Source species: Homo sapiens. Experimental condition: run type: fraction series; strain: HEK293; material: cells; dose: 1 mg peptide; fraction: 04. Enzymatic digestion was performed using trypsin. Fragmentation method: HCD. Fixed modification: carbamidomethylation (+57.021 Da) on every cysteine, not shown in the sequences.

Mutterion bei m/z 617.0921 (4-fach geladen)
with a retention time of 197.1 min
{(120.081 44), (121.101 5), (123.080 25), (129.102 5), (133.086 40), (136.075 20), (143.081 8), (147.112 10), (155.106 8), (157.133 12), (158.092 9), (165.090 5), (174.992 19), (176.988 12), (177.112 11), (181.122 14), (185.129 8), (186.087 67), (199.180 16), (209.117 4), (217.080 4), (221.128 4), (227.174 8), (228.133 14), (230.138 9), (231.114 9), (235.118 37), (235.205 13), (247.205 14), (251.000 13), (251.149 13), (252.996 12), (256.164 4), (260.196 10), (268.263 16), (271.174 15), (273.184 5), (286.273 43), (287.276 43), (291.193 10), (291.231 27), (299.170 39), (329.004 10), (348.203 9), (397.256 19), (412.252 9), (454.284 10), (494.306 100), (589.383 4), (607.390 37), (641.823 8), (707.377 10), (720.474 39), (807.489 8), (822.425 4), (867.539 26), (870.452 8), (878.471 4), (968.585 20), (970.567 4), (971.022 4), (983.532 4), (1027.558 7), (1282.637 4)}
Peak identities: 120.081 immonium F, 129.102 y(1)-H2O, 136.075 immonium Y, 147.112 y(1), 157.133 internal AL-CO, 158.092 a(2), 185.129 internal AL, 186.087 b(2), 199.180 internal LL-CO, 217.080 internal SE, 227.174 internal LL, 228.133 internal LN, 235.118 internal PH, 251.149 internal LH, 260.196 y(2), 271.174 a(3), 299.170 b(3), 348.203 internal LPH, 397.256 y(3), 412.252 b(4), 494.306 y(4), 607.390 y(5), 720.474 y(6), 867.539 y(7), 878.471 y(15) 2+, 968.585 y(8), 1027.558 y(18) 2+
Leading candidate: (carb)-AALLNAILHSAYSETFLLPHLK
Confidence: 0.99
PTMs: carbamylation on the N-terminus | Theoretical neutral mass: 2464.3478 Da | Mass error: -3.5 ppm | Cleavages seen: 12 of 21 | Protein: Nucleolar protein 11 (NOL11, Q9H8H0) | Location: 585-606 | Precursor neutral mass: 2464.339 Da | Order not fixed by the main ion series: A1-A2, N5-I7, L8-E14